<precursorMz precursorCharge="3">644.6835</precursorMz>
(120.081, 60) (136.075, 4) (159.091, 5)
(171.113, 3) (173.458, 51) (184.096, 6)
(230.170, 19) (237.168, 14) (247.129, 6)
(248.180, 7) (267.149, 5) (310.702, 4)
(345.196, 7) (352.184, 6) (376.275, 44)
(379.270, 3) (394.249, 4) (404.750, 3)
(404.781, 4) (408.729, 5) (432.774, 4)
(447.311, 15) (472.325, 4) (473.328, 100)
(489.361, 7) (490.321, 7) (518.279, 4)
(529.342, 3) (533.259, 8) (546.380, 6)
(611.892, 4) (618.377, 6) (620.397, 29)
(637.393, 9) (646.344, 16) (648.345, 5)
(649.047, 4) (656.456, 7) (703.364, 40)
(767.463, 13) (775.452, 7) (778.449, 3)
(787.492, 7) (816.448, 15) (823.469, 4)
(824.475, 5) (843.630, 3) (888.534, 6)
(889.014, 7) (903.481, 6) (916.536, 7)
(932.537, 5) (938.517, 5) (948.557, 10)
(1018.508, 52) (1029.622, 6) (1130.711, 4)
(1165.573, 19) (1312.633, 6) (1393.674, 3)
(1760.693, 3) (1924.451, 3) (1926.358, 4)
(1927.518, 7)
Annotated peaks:
* 120.081 = F immonium
* 171.113 = int IG
* 230.170 = tag ion
* 237.168 = y(2)++
* 310.702 = y(3)++
* 345.196 = b(1)
* 376.275 = y(1)
* 473.328 = y(2)
* 533.259 = b(3)
* 620.397 = y(3)
* 646.344 = b(4)
* 703.364 = b(5)
* 767.463 = y(4)
* 816.448 = b(6)
* 903.481 = b(7)
* 1018.508 = b(8)
* 1165.573 = b(9)
* 1312.633 = b(10)
First choice: [TMT6plex]-N[Deamidated]GMIGLSDFFFPK[TMT6plex]
Certainty: firm, 99%
Other possibilities: none
Mods: a TMT 6/10/11-plex tag on the N-terminus, deamidation on N1 and a TMT 6/10/11-plex tag on K13; Calculated mass: 1931.0269 Da; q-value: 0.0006; Source protein: Ropporin-1-like protein (ROPN1L, Q96C74); Residues: 203-215

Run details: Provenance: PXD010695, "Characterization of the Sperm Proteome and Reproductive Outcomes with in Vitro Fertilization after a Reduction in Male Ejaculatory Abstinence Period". Biological source: Homo sapiens. The sample: material: sperm from semen; clinical group: normal. The digestion used trypsin. Spectra from Orbitrap Fusion, fragmentation method HCD.